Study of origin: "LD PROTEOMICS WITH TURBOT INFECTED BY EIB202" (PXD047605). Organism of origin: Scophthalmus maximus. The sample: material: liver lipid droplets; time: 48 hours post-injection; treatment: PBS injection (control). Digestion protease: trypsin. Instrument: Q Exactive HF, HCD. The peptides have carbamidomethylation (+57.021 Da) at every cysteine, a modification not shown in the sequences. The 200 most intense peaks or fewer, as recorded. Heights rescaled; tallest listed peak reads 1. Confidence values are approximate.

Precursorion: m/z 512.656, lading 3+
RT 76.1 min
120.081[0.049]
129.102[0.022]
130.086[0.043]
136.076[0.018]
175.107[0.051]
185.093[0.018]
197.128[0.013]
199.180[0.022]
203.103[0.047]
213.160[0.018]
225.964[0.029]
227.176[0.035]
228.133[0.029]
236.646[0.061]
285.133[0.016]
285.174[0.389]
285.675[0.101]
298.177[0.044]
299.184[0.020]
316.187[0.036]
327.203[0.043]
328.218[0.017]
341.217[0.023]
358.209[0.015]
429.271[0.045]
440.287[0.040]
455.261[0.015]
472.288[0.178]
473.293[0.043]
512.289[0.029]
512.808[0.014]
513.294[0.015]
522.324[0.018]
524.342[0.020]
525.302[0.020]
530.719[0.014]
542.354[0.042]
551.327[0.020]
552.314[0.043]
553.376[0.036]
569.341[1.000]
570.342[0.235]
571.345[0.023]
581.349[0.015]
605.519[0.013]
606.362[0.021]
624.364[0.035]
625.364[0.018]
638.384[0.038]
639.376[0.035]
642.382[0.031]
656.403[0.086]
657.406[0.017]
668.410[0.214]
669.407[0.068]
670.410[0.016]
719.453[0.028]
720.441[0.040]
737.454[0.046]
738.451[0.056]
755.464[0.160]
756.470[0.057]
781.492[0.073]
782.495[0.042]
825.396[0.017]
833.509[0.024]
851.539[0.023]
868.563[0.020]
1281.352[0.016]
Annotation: 472.288 is y4+; 236.646 is y4++; 569.341 is y5+ +P; 285.174 is y5++; 668.410 is y6+ +V; 781.492 is y7+ +L; 203.103 is b2+ +TT; 316.187 is b3+ +I; 429.271 is b4+ +L; 542.354 is b5+ +L; 656.403 is b6+ +N; 755.464 is b7+ +V; 358.209 is y3-NH3+; 455.261 is y4-NH3+; 228.133 is y4-NH3++; 551.327 is y5-H2O+; 552.314 is y5-NH3+; 185.093 is b2-H2O+; 298.177 is b3-H2O+; 524.342 is b5-H2O+; 638.384 is b6-H2O+; 639.376 is b6-NH3+; 737.454 is b7-H2O+; 175.107 is a2+; 197.128 is int. VP; 199.180 is int. IL-CO; 213.160 is int. VL; 227.176 is int. IL; 327.203 is int. LNV; 341.217 is int. LLN; 440.287 is int. LLNV; 285.675 is y5++ isotope; 473.293 is y4+ isotope; 570.342 is y5+ isotope; 571.345 is y5+ 2nd isotope; 657.406 is b6+ isotope; 669.407 is y6+ isotope; 670.410 is y6+ 2nd isotope; 756.470 is b7+ isotope; 782.495 is y7+ isotope
Possible sequences:
#1 TTILLNVLVPPVTR [firm]